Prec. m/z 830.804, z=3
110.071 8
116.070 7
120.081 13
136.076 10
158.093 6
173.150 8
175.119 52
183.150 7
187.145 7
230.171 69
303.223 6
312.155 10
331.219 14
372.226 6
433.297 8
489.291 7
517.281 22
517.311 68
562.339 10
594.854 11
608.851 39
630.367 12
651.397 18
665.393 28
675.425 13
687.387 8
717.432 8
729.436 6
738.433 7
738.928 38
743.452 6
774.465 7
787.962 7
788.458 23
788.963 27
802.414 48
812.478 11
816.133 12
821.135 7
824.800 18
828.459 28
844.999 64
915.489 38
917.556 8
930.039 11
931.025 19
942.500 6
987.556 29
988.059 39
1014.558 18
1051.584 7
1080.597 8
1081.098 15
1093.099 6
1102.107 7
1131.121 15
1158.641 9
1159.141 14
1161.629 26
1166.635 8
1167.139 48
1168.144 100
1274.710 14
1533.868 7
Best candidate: (+229.16)-TGEIGDGK(+229.16)IFVSPVDQTIR (0.99)
Chemical formula: C105[13C]8H186N26[15N]2O34
Explained intensity: 70%
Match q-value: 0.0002
Protein: Nitrogen regulatory protein P-II (glnB, P0A3F4)
Position in protein: 83-101
Stretches of unproven order: G2-E3, G7-K8, P13-V14
Fragment assignments: Imm-F (120.08), y1-NH3 (158.09), y1 (175.12), whole tag (230.17), a1 (303.22), int. PVD (312.16), b1 (331.22), y3-NH3 (372.23), a3 (489.29), b3 (517.28), y4 (517.31), b8++ (608.85), b4 (630.37), b9++ (665.39), b5 (687.39), b10++ (738.93), b11++ (788.46), b11++ isotope (788.96), b6 (802.41), p-H2O+++ (824.80), y7 (828.46), y13++ (845.00), y8 (915.49), b14++ (930.04), y15++ (931.03), b15++ (987.56), b15++ isotope (988.06), y9 (1014.56), b16++ (1051.58), y18++ (1080.60), y18++ isotope (1081.10), b17-H2O++ (1093.10), b17++ (1102.11), b18++ (1158.64), b18++ isotope (1159.14), y10 (1161.63), y11 (1274.71)

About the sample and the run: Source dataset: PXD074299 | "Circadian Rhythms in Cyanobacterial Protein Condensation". Biological source: Synechococcus elongatus PCC 7942 = FACHB-805. Recorded for this sample: strain: PCC 7942; time: dawn; extract: soluble supernatant fraction. Protease: trypsin. Precursors were fragmented using HCD; instrument: Orbitrap Fusion Lumos.